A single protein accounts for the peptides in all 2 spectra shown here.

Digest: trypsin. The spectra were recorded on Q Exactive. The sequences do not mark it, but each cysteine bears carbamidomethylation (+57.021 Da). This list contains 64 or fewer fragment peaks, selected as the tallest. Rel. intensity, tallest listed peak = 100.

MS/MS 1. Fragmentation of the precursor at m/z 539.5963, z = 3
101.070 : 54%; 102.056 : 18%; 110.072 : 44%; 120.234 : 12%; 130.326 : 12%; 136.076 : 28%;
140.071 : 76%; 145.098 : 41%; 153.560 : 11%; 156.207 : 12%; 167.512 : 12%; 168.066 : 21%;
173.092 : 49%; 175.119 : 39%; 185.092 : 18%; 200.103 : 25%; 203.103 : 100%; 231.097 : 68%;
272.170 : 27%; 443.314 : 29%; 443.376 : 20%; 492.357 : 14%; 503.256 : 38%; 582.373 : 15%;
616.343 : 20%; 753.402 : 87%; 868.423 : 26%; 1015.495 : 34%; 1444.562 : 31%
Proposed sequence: TETAAQFDHLAQER [near certain]
Ion assignments: y1 +R (175.119), y4 +AQE (503.256), y5 +L (616.343), y6 +H (753.402), y7 +D (868.423), y8 +F (1015.495), b2 +TE (231.097), a2 (203.103), internal-TA-CO (145.098), internal-TA (173.092), internal-AQ (200.103), imm(Q) (101.070), imm(E) (102.056), imm(H) (110.072)

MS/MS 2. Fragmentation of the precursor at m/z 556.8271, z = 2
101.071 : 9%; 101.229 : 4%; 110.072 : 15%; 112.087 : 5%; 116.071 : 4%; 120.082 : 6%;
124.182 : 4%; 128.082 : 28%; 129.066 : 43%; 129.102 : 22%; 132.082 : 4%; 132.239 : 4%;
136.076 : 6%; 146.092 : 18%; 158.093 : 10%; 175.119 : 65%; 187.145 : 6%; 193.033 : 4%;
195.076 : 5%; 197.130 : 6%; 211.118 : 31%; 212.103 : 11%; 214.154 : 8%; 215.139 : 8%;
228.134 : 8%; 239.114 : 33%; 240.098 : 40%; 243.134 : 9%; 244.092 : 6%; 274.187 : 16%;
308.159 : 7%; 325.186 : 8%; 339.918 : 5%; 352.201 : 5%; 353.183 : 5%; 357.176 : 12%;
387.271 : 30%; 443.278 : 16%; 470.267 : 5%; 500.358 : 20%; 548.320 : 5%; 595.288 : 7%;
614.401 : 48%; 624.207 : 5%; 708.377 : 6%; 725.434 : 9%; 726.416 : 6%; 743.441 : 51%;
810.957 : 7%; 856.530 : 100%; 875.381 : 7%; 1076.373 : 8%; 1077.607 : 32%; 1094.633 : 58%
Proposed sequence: QQLENIIVR [near certain]
Ion assignments: y1 +R (175.119), y2 +V (274.187), y3 +I (387.271), y4 +I (500.358), y5 +N (614.401), y6 +E (743.441), y7 +L (856.530), y1-NH3 (158.093), y6-H2O (725.434), y6-NH3 (726.416), b2-H2O (239.114), b2-NH3 (240.098), b3-H2O (352.201), b3-NH3 (353.183), b5-H2O (595.288), b6-H2O (708.377), a1 (101.071), p-NH3^2+ (548.320), internal-LE-CO (215.139), internal-NI (228.134), internal-LE (243.134), internal-EN (244.092), internal-LEN (357.176), imm(R-NH3) (112.087)

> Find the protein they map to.
VWFA domain-containing protein (HMPREF9195_01818, A0AA87NQQ6, Treponema medium).

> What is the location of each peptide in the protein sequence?
QQLENIIVR (406-414), TETAAQFDHLAQER (577-590).

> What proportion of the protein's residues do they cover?
Coverage: 23 of 752 residues, 3%.